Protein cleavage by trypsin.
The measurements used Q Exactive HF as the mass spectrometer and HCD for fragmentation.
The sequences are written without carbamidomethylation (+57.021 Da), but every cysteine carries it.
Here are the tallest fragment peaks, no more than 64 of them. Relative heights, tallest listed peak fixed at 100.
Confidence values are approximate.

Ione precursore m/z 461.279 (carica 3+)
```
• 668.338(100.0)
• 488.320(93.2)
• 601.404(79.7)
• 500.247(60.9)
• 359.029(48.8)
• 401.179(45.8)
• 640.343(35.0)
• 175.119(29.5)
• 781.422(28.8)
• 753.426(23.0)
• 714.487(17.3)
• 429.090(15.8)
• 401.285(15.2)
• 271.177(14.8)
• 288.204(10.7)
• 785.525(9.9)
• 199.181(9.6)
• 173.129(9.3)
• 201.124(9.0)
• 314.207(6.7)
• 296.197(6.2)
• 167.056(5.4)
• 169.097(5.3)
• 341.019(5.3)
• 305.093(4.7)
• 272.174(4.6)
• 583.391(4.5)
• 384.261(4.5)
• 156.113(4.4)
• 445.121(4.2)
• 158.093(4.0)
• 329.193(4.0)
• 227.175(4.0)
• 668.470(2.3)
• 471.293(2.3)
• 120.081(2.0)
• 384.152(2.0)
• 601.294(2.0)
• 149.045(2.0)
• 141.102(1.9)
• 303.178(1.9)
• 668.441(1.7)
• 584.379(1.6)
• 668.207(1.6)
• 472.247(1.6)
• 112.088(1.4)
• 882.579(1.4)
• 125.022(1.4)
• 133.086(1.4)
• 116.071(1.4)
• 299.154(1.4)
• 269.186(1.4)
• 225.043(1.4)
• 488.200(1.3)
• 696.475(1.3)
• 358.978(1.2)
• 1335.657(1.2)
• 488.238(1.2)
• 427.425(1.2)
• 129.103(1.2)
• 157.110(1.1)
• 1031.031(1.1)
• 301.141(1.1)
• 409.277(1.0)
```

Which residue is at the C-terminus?
Arginine (R).

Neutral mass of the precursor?
1380.815 Da = 3 × (m/z − 1.00728).

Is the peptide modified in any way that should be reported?
None to report.

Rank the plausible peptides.
REDVPAILSLIR
ID confidence: almost certain, 99%

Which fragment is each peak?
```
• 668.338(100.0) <b6>
• 488.320(93.2) <y4>
• 601.404(79.7) <y5>
• 500.247(60.9) <b4>
• 359.029(48.8) <?>
• 401.179(45.8) <b3>
• 640.343(35.0) <a6>
• 175.119(29.5) <y1>
• 781.422(28.8) <b7>
• 753.426(23.0) <a7>
• 714.487(17.3) <y6>
• 429.090(15.8) <?>
• 401.285(15.2) <y3>
• 271.177(14.8) <y2-17>
• 288.204(10.7) <y2>
• 785.525(9.9) <y7>
• 199.181(9.6) <int. IL-28>
• 173.129(9.3) <int. LS-28>
• 201.124(9.0) <int. LS>
• 314.207(6.7) <int. ILS>
• 296.197(6.2) <int. ILS-18>
• 167.056(5.4) <?>
• 169.097(5.3) <int. PA>
• 341.019(5.3) <?>
• 305.093(4.7) <?>
• 272.174(4.6) <?>
• 583.391(4.5) <y5-18>
• 384.261(4.5) <y3-17>
• 156.113(4.4) <?>
• 445.121(4.2) <?>
• 158.093(4.0) <y1-17>
• 329.193(4.0) <?>
• 227.175(4.0) <int. IL>
• 668.470(2.3) <?>
• 471.293(2.3) <y4-17>
• 120.081(2.0) <?>
• 384.152(2.0) <b3-17>
• 601.294(2.0) <?>
• 149.045(2.0) <?>
• 141.102(1.9) <int. PA-28>
• 303.178(1.9) <?>
• 668.441(1.7) <?>
• 584.379(1.6) <y5-17>
• 668.207(1.6) <?>
• 472.247(1.6) <?>
• 112.088(1.4) <Imm-R-17>
• 882.579(1.4) <y8>
• 125.022(1.4) <?>
• 133.086(1.4) <?>
• 116.071(1.4) <?>
• 299.154(1.4) <b5^2>
• 269.186(1.4) <?>
• 225.043(1.4) <?>
• 488.200(1.3) <?>
• 696.475(1.3) <y6-18>
• 358.978(1.2) <?>
• 1335.657(1.2) <?>
• 488.238(1.2) <?>
• 427.425(1.2) <?>
• 129.103(1.2) <?>
• 157.110(1.1) <y1-18>
• 1031.031(1.1) <?>
• 301.141(1.1) <?>
• 409.277(1.0) <?>
```

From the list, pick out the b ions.
b3, b4, b5, b6 and b7.

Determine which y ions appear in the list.
y1, y2, y3, y4, y5, y6, y7 and y8.